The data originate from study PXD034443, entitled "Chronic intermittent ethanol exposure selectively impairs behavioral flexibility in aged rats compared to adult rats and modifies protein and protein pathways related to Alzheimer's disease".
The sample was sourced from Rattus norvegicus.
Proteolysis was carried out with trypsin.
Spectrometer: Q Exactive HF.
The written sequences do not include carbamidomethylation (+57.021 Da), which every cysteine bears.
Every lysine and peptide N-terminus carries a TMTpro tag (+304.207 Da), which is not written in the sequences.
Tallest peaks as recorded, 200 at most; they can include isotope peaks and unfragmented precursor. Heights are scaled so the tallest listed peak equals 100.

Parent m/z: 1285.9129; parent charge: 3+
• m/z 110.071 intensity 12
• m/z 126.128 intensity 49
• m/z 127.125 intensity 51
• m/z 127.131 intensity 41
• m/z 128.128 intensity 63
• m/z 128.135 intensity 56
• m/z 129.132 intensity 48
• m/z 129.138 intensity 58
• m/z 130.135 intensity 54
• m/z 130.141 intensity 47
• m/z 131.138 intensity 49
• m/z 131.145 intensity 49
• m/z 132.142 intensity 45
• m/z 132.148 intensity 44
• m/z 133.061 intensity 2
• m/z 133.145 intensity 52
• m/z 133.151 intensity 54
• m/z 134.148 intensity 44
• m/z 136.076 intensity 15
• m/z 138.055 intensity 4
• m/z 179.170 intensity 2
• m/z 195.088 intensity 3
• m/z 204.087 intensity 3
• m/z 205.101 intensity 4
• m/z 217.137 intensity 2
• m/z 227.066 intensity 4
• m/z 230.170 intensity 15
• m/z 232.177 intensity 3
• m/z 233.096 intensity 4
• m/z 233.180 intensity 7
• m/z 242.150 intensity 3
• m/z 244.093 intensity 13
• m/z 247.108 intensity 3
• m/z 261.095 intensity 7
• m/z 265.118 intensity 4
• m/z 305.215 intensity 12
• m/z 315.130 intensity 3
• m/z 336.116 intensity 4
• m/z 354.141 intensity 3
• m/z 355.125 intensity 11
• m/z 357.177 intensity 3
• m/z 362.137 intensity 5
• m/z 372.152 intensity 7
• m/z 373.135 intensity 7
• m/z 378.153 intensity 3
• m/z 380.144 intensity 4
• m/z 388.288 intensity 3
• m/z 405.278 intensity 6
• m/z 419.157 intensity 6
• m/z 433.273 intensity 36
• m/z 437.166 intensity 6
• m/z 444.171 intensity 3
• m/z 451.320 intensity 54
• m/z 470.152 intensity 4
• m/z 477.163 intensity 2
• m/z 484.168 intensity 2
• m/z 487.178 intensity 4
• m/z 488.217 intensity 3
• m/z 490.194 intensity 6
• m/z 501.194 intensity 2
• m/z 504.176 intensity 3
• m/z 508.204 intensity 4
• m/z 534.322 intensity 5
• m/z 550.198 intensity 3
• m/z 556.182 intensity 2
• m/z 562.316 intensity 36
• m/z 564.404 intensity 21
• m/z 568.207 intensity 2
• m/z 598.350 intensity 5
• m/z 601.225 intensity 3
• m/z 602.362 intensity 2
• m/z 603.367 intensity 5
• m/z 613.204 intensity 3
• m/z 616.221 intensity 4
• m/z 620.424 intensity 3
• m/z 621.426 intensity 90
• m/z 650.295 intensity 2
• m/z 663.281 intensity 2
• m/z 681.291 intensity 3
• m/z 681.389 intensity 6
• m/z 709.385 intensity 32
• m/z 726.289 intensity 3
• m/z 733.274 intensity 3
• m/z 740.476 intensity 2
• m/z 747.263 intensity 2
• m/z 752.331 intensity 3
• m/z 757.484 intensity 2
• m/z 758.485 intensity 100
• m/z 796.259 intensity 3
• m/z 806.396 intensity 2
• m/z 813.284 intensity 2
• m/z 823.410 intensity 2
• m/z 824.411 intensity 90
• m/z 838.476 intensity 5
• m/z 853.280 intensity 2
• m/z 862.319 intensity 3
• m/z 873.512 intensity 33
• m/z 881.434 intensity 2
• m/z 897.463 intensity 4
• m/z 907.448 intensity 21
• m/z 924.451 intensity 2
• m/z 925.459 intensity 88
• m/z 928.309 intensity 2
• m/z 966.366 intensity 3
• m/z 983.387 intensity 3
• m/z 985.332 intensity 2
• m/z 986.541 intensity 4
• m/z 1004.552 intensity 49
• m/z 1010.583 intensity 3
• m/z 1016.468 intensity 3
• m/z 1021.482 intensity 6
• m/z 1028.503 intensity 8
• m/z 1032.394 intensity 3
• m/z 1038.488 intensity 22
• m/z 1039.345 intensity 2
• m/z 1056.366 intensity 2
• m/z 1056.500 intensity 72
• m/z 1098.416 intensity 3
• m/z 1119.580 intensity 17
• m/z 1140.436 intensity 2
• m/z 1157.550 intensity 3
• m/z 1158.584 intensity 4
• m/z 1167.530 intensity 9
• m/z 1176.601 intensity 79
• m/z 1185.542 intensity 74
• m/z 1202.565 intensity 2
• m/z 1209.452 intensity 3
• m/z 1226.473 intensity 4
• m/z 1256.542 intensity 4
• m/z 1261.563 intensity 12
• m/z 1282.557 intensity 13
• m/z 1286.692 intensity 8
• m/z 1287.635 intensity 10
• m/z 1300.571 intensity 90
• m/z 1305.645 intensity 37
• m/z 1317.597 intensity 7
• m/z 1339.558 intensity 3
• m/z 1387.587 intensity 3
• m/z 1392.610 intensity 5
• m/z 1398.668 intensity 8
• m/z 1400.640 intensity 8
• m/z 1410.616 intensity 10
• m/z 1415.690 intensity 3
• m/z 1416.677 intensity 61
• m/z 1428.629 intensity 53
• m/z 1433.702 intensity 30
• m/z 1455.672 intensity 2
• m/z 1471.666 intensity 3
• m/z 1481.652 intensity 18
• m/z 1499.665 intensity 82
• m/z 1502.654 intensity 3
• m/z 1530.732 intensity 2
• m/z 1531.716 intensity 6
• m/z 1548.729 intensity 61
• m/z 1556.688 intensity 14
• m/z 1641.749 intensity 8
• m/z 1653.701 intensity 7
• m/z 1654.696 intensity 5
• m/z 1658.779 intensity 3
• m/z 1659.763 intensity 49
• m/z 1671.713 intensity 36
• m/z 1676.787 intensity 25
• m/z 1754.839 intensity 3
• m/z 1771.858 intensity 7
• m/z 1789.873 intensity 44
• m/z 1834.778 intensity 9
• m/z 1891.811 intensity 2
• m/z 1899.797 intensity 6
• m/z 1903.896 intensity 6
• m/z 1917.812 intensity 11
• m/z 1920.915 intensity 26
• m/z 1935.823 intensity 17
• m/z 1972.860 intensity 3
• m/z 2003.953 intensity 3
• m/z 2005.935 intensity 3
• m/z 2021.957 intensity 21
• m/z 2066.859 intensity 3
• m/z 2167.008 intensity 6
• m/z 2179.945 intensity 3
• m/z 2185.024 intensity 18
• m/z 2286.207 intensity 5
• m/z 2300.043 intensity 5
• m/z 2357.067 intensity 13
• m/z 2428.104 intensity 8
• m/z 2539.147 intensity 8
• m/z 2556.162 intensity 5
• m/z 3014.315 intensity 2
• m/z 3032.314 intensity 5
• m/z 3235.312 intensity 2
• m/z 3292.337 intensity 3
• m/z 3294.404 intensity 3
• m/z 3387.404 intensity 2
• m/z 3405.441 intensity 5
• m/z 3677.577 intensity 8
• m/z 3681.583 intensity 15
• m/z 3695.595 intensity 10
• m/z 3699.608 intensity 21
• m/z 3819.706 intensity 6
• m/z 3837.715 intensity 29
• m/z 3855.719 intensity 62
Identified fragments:
758.485	y4
621.426	y3
1300.571	b8
824.411	b4
925.459	b5
1499.665	b10
1176.601	y8
1185.542	b7
1056.500	b6
128.128	tag reporter
3855.719	p
1416.677	y10-NH3
1548.729	y11
129.138	tag reporter
128.135	tag reporter
133.151	tag reporter
130.135	tag reporter
451.320	y1
1428.629	b9
133.145	tag reporter
127.125	tag reporter
1004.552	y6
131.138	tag reporter
126.128	tag reporter
1659.763	y12-NH3
131.145	tag reporter
129.132	tag reporter
130.141	tag reporter
132.142	tag reporter
134.148	tag reporter
1789.873	y13
132.148	tag reporter
127.131	tag reporter
1305.645	y9
562.316	b2
433.273	b1
1671.713	b12
873.512	y5
709.385	b3
1433.702	y10
1920.915	y14
1676.787	y12
1038.488	b6-H2O
564.404	y2
907.448	b5-H2O
2021.957	y15
2185.024	y16
1481.652	b10-H2O
1935.823	b14
1119.580	y7
136.076	imm. Y
1556.688	b11
244.093	int(DQ)
1282.557	b8-H2O
2357.067	y18
110.071	imm. H
305.215	whole tag
1917.812	b14-H2O
355.125	int(EDQ-H2O)
1287.635	y9-H2O
1410.616	b9-H2O
1834.778	b13
1167.530	b7-H2O
1028.503	a6
2539.147	y20-NH3
2428.104	y19
1400.640	a9
1771.858	y13-H2O
373.135	int(EDQ)
1653.701	b12-H2O
372.152	int(QDQ)
1531.716	y11-NH3
437.166	int(GDYT)
405.278	a1
1903.896	y14-NH3
681.389	a3
2167.008	y16-H2O
3032.314	y24
2556.162	y20
534.322	a2
2300.043	y17
362.137	int(TME)
3405.441	b27
1654.696	b12-H2O 13C
1158.584	y8-H2O
897.463	a5
986.541	y6-H2O
233.096	int(TM)
380.144	int(DYT)
205.101	int(TM-CO)
336.116	int(GDY)
265.118	int(YT)
504.176	int(MEDQ)
247.108	int(YT-H2O)
1415.690	y10-H2O
2066.859	b15
357.177	int(LQD)
1157.550	a7
2003.953	y15-H2O
242.150	int(LQ)
315.130	int(DQA)
488.217	int(MLQD)
195.088	int(HG)
3294.404	y26
1658.779	y12-H2O
2179.945	b16
1471.666	a10
444.171	int(EDQA)
3292.337	b26
3014.315	y24-H2O
501.194	int(QDQE)
1530.732	y11-H2O
477.163	int(DTME)
3235.312	b25
740.476	y4-H2O
3387.404	b27-H2O
806.396	b4-H2O
Proposed sequence: QEFDTMEDQAGDYTMLQDQEGDMDHGLK
Estimated probability: 99%
Mods: only the fixed ones
Formula: C149[13C]14H249N37[15N]4O60S3
Monoisotopic mass: 3854.7207 Da
Precursor error: -1.0 ppm
Matched intensity: 88%
Cleavages seen: 27 of 27
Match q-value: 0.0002